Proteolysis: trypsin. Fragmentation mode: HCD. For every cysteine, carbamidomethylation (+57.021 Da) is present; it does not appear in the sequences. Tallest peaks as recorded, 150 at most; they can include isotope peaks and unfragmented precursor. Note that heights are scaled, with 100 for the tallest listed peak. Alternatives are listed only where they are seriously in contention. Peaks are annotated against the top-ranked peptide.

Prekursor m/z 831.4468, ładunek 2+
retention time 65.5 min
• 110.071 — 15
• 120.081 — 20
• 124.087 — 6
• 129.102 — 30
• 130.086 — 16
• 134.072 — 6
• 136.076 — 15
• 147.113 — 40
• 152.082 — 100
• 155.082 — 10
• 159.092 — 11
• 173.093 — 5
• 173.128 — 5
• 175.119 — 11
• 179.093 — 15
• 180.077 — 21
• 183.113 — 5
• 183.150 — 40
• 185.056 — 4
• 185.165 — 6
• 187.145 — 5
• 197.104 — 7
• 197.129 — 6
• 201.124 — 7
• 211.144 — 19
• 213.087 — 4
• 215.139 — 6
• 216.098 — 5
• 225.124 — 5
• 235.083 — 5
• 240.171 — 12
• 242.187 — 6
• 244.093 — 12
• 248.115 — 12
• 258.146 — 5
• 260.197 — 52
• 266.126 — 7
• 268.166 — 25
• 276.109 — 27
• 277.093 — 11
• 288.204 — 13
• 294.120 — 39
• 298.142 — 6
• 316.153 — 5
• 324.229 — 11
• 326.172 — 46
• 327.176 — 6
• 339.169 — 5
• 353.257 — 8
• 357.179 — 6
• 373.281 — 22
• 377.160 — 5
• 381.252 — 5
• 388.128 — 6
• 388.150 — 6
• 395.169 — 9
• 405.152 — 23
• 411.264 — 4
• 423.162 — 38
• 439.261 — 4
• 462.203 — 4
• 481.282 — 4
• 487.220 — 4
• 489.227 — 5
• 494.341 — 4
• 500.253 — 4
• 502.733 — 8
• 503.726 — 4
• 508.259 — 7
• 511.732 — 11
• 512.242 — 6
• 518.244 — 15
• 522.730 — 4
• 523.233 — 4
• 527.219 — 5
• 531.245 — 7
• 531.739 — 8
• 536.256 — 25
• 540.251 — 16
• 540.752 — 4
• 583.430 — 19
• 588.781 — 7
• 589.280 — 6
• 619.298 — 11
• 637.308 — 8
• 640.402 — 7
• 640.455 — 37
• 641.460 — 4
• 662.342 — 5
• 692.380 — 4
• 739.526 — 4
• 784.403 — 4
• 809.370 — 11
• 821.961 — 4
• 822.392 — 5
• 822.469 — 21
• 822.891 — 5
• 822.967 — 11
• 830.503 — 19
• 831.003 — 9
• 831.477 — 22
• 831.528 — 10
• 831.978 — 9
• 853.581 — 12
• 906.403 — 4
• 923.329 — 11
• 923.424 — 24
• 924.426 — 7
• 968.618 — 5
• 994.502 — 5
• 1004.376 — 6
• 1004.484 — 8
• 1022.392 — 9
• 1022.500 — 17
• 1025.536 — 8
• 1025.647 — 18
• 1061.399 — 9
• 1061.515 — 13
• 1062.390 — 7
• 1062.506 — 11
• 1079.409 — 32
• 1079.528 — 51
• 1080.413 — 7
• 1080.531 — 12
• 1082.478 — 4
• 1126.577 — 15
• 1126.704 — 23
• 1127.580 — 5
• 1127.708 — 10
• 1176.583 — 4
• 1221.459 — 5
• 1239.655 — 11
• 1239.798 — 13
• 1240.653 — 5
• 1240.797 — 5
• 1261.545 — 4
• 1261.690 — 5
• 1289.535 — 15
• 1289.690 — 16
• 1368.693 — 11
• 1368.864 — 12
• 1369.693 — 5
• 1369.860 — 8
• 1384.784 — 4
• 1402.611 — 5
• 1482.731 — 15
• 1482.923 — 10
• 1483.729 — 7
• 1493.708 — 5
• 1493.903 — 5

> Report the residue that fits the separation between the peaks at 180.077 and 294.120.
gap=114.043; residue=asparagine (N); residue mass=114.043

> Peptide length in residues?
The peptide is 15 residues long.

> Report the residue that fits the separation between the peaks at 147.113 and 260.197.
A residue mass of 113.084, that of leucine or isoleucine (L/I), matches the observed gap of 113.084.

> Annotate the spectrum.
110.071 -> imm. H; 129.102 -> y1-H2O; 130.086 -> y1-NH3; 147.113 -> y1; 152.082 -> a1; 180.077 -> b1; 242.187 -> y2-H2O; 260.197 -> y2; 266.126 -> a2; 268.166 -> internal GPL; 276.109 -> b2-H2O; 277.093 -> b2-NH3; 294.120 -> b2; 324.229 -> internal PLI; 339.169 -> internal NEL-H2O; 357.179 -> internal NEL; 373.281 -> y3; 381.252 -> internal GPLI; 395.169 -> a3; 405.152 -> b3-H2O; 423.162 -> b3; 511.732 -> b9++

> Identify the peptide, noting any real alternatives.
[Acetyl]-HNELTGDNVGPLILK
Reliability: 99%

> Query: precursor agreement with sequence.
The deviation from the calculated m/z of 831.4465 is +0.4 ppm.

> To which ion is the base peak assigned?
m/z 152.082 represents a1, namely the first residue (H), charge 1+, minus CO.

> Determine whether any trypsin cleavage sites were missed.
Zero.

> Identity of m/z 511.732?
The peak at m/z 511.732 belongs to b9++, i.e. the first 9 residues (HNELTGDNV), charge 2+.